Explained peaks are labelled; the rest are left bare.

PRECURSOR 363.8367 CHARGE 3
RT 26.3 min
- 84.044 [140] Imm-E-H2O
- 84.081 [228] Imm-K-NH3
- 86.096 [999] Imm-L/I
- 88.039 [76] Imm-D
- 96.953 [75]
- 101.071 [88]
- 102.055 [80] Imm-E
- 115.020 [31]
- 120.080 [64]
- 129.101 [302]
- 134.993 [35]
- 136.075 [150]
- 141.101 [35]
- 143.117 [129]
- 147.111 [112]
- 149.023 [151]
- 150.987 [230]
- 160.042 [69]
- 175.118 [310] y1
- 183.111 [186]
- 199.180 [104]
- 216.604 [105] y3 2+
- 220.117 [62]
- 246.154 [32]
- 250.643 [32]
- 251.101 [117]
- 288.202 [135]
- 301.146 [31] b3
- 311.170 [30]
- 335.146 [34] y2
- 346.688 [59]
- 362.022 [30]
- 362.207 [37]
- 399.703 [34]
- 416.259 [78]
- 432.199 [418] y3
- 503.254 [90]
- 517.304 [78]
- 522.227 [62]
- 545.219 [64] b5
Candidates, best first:
1) GKDDEIPC[Carbamidomethyl]R [95%]
PTMs: carbamidomethylation on C8
Elemental formula: C43H72N14O17S
Precursor error: -3.5 ppm
Matched intensity: 49%
Bond coverage: 5 of 8
Measured neutral mass: 1088.488 Da
Order not shown by the fragments: G1-D3, D4-E5

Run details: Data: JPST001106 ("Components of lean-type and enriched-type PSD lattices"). The study purifies postsynaptic density lattices from rat forebrain synaptic plasma membranes using different octylglucoside detergent concentrations, giving enriched-type and lean-type preparations. Shotgun proteomics of detergent-soluble and insoluble fractions identifies a minimum essential cytoskeleton, tubulin-based, and associated non-essential proteins. Sample conditions: organism: Rattus norvegicus. Digested with trypsin. The fragmentation method was HCD, and the measurements were made on Q Exactive.